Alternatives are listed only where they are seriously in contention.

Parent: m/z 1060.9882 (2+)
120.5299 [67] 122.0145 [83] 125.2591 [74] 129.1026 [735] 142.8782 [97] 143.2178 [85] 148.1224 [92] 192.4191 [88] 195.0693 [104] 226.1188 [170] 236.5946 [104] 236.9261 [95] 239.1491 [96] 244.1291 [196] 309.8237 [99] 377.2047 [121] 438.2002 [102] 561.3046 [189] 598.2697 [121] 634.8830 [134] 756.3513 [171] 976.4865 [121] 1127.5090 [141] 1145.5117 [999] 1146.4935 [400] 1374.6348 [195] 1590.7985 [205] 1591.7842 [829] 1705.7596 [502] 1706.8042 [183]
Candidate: GDDKPSFTKPYEYTDTEK (60%)
Measured neutral mass: 2119.962 Da
Marked peaks:
y1-H2O 129.10
y3 377.20
y6 756.35
b9 976.49
y9-H2O 1127.51
y9 1145.51
y11 1374.63

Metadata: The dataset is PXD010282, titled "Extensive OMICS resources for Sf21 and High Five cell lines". Species listed for the study: Spodoptera frugiperda and Trichoplusia ni. The sample: strain: High Five; material: cells; extract: tryptic peptides, high pH reversed-phase prefractionated; method: MaxQuant Andromeda peak list, HCD FTMS. The enzyme used for digestion was trypsin. Fragments with a clear isotope pattern were recalculated as singly charged ions.